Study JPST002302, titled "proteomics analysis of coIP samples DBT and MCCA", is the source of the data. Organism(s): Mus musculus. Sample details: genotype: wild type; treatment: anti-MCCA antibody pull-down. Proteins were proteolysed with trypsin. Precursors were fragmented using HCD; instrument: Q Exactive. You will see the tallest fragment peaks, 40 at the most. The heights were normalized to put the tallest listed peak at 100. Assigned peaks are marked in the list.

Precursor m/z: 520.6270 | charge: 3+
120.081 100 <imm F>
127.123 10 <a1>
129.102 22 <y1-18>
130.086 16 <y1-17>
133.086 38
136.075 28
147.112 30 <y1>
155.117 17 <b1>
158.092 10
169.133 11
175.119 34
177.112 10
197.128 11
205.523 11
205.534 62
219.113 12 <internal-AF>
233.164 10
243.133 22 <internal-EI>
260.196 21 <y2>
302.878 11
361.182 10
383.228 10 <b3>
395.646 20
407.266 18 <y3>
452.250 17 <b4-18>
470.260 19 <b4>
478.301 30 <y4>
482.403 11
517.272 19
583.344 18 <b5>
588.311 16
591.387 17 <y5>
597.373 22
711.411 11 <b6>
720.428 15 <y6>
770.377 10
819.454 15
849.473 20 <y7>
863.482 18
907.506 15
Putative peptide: [+26.0157]-KVESLQEEIAFLK
Estimated confidence: highly likely
Mods: an acetaldehyde adduct on the N-terminus; Theoretical neutral mass: 1558.8607 Da; Intensity explained: 52%; Organism: Mus musculus; Measured neutral mass: 1558.859 Da